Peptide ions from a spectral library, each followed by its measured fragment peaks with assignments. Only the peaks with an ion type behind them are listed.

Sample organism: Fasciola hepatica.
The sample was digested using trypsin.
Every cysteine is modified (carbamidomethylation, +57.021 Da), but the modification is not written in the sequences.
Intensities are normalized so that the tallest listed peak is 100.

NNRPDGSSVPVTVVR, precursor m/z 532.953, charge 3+
373.249 1 y3
474.305 12 y4
573.370 5 y5
597.266 2 b5
654.293 1 b6
670.424 100 y6
723.323 2 b7-H2O
741.320 1 b7
769.492 1 y7
810.350 3 b8-H2O
828.356 2 b8
909.420 10 b9-H2O
927.427 21 b9
Posterior probability: 0.99

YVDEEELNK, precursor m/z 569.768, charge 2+
136.077 16 imm. Y
235.143 49 a2
259.092 2 int EE
261.152 7 y2
263.143 20 b2
356.109 3 int DEE-H2O
374.121 3 int DEE
374.245 2 y3
378.166 6 b3
503.283 5 y4
507.204 4 b4
618.243 3 b5-H2O
632.325 9 y5
761.370 16 y6
859.369 5 y7-NH3
876.399 100 y7
878.375 2 b7
957.435 2 y8-H2O
975.478 14 y8
1138.524 63 parent
Posterior probability: 0.99